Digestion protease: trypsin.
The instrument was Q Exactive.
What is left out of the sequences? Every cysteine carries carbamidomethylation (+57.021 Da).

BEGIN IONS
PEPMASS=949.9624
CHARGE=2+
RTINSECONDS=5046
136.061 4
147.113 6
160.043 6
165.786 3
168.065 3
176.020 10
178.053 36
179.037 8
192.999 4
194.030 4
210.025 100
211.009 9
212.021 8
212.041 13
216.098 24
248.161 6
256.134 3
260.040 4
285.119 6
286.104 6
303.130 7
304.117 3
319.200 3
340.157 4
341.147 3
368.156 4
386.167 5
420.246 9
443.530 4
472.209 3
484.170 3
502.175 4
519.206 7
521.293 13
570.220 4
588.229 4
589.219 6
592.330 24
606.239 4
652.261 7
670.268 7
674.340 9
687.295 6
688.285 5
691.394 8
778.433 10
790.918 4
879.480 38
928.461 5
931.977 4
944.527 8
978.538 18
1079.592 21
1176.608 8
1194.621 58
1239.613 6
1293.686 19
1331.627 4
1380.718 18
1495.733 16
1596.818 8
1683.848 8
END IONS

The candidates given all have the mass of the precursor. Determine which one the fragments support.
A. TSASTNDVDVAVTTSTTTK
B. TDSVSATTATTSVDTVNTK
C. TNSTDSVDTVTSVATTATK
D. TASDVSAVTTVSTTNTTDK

Choose C, TNSTDSVDTVTSVATTATK. Matching the b and y ions to the spectrum gives 2 for A, 3 for B, 21 for C and 1 for D.

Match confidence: 99%
Peak annotations:
y1	147.113
b2	216.098
y2	248.161
b3-H2O	285.119
b3-NH3	286.104
b3	303.130
internal-STD	304.117
y3	319.200
b4-H2O	386.167
y4	420.246
b5-NH3	502.175
b5	519.206
y5	521.293
b6-H2O	588.229
b6-NH3	589.219
y6	592.330
b6	606.239
b7-H2O	687.295
b7-NH3	688.285
y7	691.394
y8	778.433
y9	879.480
y10	978.538
y11	1079.592
y12-H2O	1176.608
y12	1194.621
y13	1293.686
y14	1380.718
y15	1495.733
y16	1596.818
y17	1683.848